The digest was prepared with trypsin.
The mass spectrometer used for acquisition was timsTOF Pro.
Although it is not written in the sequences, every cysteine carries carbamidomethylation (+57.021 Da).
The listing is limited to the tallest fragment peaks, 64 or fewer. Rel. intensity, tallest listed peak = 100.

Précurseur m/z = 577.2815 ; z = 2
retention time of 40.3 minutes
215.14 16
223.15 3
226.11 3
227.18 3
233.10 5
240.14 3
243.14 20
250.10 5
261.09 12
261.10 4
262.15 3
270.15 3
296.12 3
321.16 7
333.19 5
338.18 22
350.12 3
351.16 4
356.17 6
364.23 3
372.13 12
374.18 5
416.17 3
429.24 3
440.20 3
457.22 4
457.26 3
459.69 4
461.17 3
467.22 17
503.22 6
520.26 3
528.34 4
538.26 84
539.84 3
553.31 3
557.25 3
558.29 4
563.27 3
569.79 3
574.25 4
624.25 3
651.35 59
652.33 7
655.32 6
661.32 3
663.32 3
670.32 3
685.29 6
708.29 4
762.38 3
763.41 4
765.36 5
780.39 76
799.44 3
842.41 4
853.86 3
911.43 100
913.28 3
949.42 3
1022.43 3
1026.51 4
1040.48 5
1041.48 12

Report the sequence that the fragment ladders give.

Neutral mass 1152.548 Da (precursor m/z 577.2815, 2+).

y ladder, read from the C-terminal end, beginning with water plus a proton (19.018):
y2 338.18: +319.16 = a gap that fits R + Y (order open)
y3 467.22: +129.04 = E
y4 538.26: +71.04 = A
y5 651.35: +113.09 = L/I
y6 780.39: +129.04 = E
y7 911.43: +131.04 = M
y8 1040.48: +129.05 = E
The gap from the last y ion to the whole peptide (MH+) is 113.08, which corresponds to L/I

The b ladder begins at 1.007 (a proton) and is read from the N-terminus:
b2 243.14: +242.13 = a gap that fits E + L/I, or K + N (order open)
b3 374.18: +131.04 = M
b4 503.22: +129.04 = E

Reading, N- to C-terminus: LEMELAE[319.16] (unresolved stretches are given as masses). Mass does not tell L from I, so L stands for either.

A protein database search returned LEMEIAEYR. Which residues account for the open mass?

- YR: calculated 319.164, observed 319.16
Peptide mass: 1152.549 Da (calculated).

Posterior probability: 99%
Peak identities:
- a2, 215.14
- b2, 243.14
- int(EM), 261.09
- y2-NH3, 321.16
- y2, 338.18
- b3-H2O, 356.17
- b3, 374.18
- y3, 467.22
- b4, 503.22
- y4-H2O, 520.26
- y4, 538.26
- y5, 651.35
- y6-H2O, 762.38
- y6, 780.39
- y7, 911.43
- y8, 1040.48